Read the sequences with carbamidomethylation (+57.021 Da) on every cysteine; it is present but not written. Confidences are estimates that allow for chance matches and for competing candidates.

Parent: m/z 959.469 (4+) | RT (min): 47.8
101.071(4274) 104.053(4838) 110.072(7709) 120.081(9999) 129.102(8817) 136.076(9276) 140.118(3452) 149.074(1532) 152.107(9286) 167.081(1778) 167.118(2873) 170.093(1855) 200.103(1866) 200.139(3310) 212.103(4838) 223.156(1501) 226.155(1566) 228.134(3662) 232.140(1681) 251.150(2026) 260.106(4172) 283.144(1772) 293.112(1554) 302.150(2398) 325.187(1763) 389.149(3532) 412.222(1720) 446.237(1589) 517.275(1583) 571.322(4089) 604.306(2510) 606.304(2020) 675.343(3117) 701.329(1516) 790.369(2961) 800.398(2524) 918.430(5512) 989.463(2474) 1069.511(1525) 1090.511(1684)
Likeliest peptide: MQELAQVSQK[Crotonyl]LMEIAQQQHAQQQTAGADASANNAK (0.90)
Modified residues: crotonylation on K10; Share of listed intensity explained: 51%; Protein: Chaperone protein DnaK (dnaK, P0A6Z0); Protein positions: 588-622; Protein's organism: Escherichia coli; Stretches of unproven order: M1-Q2, L4-Q6, S8-K10, L11-I14, A15-Q23, G26-A27, N32-K35
Peak identities: imm. Q (101.071) | imm. M (104.053) | imm. H (110.072) | y1-H2O+ (129.102) | internal AGA (200.103) | y2-H2O+ (200.139) | b2+ (260.106) | b3+ (389.149) | internal SQK[Crotonyl] (412.222) | y4+ (446.237) | y5+ (517.275) | y6+ (604.306) | b10++ (606.304) | y7+ (675.343) | b6+ (701.329) | y8+ (790.369) | b7+ (800.398) | y10+ (918.430) | y11+ (989.463) | y21++ (1069.511) | y12+ (1090.511)

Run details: Derived from Escherichia coli. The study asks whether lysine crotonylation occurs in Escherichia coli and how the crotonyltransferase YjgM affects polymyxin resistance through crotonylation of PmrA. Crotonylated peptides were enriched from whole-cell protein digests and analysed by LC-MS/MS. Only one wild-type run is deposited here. The protease here was trypsin. Instrument used: Q Exactive. Fragmentation used: HCD.